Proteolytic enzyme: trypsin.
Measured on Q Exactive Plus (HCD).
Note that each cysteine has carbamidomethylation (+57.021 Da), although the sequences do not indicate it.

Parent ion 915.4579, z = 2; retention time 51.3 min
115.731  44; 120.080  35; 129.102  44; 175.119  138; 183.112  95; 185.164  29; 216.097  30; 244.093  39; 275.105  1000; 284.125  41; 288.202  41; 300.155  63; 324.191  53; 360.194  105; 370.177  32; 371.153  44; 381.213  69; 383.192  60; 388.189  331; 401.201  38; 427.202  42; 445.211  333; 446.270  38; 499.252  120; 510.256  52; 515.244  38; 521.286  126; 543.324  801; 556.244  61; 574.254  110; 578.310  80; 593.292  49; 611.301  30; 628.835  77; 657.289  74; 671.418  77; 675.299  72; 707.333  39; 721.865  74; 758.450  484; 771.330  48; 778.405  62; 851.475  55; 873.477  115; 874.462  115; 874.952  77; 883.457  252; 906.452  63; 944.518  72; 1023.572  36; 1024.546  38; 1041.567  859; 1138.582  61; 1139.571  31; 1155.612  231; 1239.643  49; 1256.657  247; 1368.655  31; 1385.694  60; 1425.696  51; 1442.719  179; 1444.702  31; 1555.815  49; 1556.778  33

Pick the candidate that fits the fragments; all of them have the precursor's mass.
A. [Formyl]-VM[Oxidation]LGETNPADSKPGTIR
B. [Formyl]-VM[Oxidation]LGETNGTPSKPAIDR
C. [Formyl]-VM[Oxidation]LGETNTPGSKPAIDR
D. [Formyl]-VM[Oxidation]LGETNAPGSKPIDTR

Best fit: A
Count the b and y ions that match: 24 for A, 17 for B, 17 for C and 18 for D.

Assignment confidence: 0.85
Fragment annotation:
- y(1) +R, 175.119
- y(2) +I, 288.202
- y(4) +GT, 446.270
- y(5) +P, 543.324
- y(6) +K, 671.418
- y(7) +S, 758.450
- y(8) +D, 873.477
- y(9) +A, 944.518
- y(10) +P, 1041.567
- y(10) 2+, 521.286
- y(11) +N, 1155.612
- y(11) 2+, 578.310
- y(12) +T, 1256.657
- y(12) 2+, 628.835
- y(13) +E, 1385.694
- y(14) +G, 1442.719
- y(14) 2+, 721.865
- y(15) +L, 1555.815
- y(15) 2+, 778.405
- b(2) +[Formyl]-VM[Oxidation], 275.105
- b(3) +L, 388.189
- b(4) +G, 445.211
- b(5) +E, 574.254
- b(6) +T, 675.299
- y(10)-NH3, 1024.546
- y(11)-NH3, 1138.582
- y(14)-NH3, 1425.696
- b(3)-CH4SO, 324.191
- b(3)-H2O, 370.177
- b(4)-CH4SO, 381.213
- b(4)-H2O, 427.202
- b(5)-CH4SO, 510.256
- b(5)-H2O, 556.244
- b(6)-CH4SO, 611.301
- b(6)-H2O, 657.289
- b(7)-H2O, 771.330
- a(3), 360.194
- precursor-CH4SO 2+, 883.457
- precursor-H2O 2+, 906.452
- internal-TN, 216.097
- internal-PAD, 284.125
- internal-LGE, 300.155
- internal-PADS, 371.153
- internal-LGET, 401.201
- internal-PADSK, 499.252